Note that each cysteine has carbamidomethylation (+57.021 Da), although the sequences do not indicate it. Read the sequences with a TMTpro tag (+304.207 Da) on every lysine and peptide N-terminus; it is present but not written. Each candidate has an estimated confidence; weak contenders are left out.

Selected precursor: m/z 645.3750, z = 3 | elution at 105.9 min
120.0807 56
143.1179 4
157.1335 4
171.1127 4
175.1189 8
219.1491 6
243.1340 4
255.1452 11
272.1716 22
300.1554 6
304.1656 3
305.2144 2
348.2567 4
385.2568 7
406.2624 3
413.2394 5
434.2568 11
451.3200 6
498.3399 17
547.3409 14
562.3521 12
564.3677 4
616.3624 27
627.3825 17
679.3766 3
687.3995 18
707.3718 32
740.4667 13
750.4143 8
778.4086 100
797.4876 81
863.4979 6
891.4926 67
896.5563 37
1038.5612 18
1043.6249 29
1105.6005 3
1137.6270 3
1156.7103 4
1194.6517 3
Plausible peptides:
  ELCALFVGLELIPR [0.99]
PTMs: only the fixed ones; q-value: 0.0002; From protein: Threonine synthase-like 2 (Thnsl2, Q5M7T9); Location: 57-70
Assignments:
120.0807 56 imm F
143.1179 4 internal GL-CO
157.1335 4 unknown
171.1127 4 internal GL
175.1189 8 y1
219.1491 6 unknown
243.1340 4 internal LE
255.1452 11 y2-NH3
272.1716 22 y2
300.1554 6 internal GLE
304.1656 3 internal FVG
305.2144 2 intact tag
348.2567 4 unknown
385.2568 7 y3
406.2624 3 a1
413.2394 5 internal GLEL
434.2568 11 b1
451.3200 6 unknown
498.3399 17 y4
547.3409 14 b2
562.3521 12 unknown
564.3677 4 unknown
616.3624 27 unknown
627.3825 17 y5
679.3766 3 a3
687.3995 18 unknown
707.3718 32 b3
740.4667 13 y6
750.4143 8 a4
778.4086 100 b4
797.4876 81 y7
863.4979 6 a5
891.4926 67 b5
896.5563 37 y8
1038.5612 18 b6
1043.6249 29 y9
1105.6005 3 unknown
1137.6270 3 b7
1156.7103 4 y10
1194.6517 3 b8

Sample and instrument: The sample derives from Rattus norvegicus. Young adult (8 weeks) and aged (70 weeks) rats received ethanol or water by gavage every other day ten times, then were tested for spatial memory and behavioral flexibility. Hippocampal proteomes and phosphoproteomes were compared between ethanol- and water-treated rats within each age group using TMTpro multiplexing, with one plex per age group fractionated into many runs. Recorded for this sample: material: hippocampus; time: young adult (8 weeks old at start); tmt mix: ethanol gavage and water gavage rats; fraction: 16. Enzymatic digestion was performed using trypsin. Mass spectrometer: Q Exactive HF.